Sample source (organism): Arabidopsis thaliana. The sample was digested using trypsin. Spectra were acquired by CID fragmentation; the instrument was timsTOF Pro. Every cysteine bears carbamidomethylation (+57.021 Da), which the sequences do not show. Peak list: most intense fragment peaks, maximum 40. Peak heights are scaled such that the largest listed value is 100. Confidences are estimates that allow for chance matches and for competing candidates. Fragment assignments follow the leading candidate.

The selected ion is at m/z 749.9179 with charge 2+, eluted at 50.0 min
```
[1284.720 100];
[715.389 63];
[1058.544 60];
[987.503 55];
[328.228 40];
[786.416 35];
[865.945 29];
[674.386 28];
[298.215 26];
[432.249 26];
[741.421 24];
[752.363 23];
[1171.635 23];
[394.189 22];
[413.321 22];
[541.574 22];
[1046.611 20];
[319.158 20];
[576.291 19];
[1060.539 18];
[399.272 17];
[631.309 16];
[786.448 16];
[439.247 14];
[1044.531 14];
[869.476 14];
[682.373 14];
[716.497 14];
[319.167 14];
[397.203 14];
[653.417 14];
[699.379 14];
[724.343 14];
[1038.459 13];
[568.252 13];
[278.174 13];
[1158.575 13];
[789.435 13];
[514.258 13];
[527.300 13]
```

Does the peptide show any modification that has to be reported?
Yes, it bears deamidation on N12.

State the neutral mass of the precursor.
Taking the proton mass 1.00728 off the m/z and then multiplying by 2 gives 1497.821 Da.

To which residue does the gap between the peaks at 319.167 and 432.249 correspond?
Difference 113.082, in line with leucine or isoleucine (L/I) (residue mass 113.084).

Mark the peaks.
319.167	y_3+ +N[+0.9840]GK
432.249	y_4+ +I
715.389	y_6+ +PW
786.416	y_7+ +A
987.503	y_9+ +NS
1058.544	y_10+ +A
1171.635	y_11+ +L
1284.720	y_12+ +I
328.228	b_3+ +TII
741.421	precursor-NH3++
298.215	ILA internal

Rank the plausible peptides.
  TIILANSAPWIN[+0.9840]GK (confidence 95%)